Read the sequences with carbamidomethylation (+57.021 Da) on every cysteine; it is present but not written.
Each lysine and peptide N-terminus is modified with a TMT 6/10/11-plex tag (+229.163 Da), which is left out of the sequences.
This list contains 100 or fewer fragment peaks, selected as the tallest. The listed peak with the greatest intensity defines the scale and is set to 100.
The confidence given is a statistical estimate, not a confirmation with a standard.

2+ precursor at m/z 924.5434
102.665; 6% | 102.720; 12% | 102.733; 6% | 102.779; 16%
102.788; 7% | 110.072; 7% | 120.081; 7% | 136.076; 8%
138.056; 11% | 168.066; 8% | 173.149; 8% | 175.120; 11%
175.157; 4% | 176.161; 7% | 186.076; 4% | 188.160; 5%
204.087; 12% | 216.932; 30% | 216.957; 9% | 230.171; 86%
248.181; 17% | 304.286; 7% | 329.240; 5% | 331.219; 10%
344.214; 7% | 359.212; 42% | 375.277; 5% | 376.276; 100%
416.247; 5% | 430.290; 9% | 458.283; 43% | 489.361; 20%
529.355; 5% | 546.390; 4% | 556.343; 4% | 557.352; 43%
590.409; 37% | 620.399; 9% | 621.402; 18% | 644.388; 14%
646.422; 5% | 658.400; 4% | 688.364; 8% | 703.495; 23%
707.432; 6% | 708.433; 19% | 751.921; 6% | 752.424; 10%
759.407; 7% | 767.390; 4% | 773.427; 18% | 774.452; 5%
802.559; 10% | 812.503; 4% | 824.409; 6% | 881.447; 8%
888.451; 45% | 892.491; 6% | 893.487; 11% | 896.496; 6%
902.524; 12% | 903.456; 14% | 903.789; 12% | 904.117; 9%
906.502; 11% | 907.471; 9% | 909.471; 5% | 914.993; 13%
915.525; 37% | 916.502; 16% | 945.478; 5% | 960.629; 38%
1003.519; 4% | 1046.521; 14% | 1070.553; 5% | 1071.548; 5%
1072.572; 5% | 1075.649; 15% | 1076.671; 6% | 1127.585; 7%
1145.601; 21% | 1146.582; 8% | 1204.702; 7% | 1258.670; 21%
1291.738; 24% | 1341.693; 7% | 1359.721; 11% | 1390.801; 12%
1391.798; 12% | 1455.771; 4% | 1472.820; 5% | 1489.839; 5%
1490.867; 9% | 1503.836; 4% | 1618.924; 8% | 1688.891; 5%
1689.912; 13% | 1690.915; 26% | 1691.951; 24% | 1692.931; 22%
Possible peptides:
1. EVVSEDGTVITIK | high
PTMs: only the fixed ones | Elemental formula: C76[13C]8H144N16[15N]2O27 | Calculated mass: 1847.0657 Da | Bonds covered: 12 of 12 | Protein: Kelch domain containing 4 (Klhdc4, D3ZU48) | Residues: 476-488 | Observed mass: 1847.072 Da
Fragment assignments:
376.276: y1
230.171: tag ion
888.451: b6
557.352: b3
458.283: b2
359.212: b1
960.629: y7
915.525: precursor-H2O 2+
590.409: y3
1291.738: y10
703.495: y4
1258.670: b10
1145.601: b9
489.361: y2
773.427: b5
1075.649: y8
1046.521: b8
644.388: b4
1391.798: y11 M+1
1390.801: y11
1359.721: b11
802.559: y5
331.219: a1
430.290: a2
1127.585: b9-H2O
1204.702: y9
1341.693: b11-H2O
529.355: a3
945.478: b7
1472.820: b12

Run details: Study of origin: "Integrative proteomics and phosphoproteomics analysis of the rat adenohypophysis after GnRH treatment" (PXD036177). The material is from Rattus norvegicus. Proteolysis was carried out with trypsin. Spectra from Q Exactive HF, fragmentation method HCD.